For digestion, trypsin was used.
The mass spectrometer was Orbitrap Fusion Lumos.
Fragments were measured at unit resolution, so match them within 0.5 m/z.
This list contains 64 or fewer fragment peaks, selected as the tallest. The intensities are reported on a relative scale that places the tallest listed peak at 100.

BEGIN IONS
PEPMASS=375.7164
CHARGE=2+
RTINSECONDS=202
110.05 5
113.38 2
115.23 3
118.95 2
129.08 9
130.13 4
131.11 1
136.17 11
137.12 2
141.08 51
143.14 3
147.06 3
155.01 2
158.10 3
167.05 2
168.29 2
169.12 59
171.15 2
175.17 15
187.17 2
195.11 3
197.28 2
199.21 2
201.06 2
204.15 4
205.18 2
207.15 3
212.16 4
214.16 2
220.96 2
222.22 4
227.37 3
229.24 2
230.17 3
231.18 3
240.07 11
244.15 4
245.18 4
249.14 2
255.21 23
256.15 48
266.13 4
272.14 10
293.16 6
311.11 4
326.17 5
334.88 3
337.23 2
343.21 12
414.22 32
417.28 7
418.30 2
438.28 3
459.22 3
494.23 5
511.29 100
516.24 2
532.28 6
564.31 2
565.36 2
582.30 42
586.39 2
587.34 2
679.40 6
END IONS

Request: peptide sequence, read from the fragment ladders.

At charge 2+, a precursor m/z of 375.7164 gives a neutral mass of 749.418 Da.

y ions: C-terminus first, starting mass water plus a proton (19.018):
y1 175.17: +156.15 = R
y2 272.14: +96.97 = P
y3 343.21: +71.07 = A
y4 414.22: +71.01 = A
y5 511.29: +97.07 = P
y6 582.30: +71.01 = A
y7 679.40: +97.10 = P
Step from the last y ion to MH+: 71.03 = A

From the N-terminus, the b series, with one proton (1.007) as its origin:
b2 169.12: +168.11 = a mass that would fit A + P
b3 240.07: +70.95 = A
b4 337.23: +97.16 = P

APAPAAPR is the matched peptide, and its calculated mass is 749.418 Da.

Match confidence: 98%
What each peak is: a2 141.08, y1-NH3 158.10, b2 169.12, y1 175.17, a3 212.16, b3-H2O 222.22, b3 240.07, y2-NH3 255.21, y5++ 256.15, y2 272.14, y3-NH3 326.17, b4 337.23, y3 343.21, y4 414.22, y5-NH3 494.23, y5 511.29, y6-NH3 565.36, y6 582.30, y7 679.40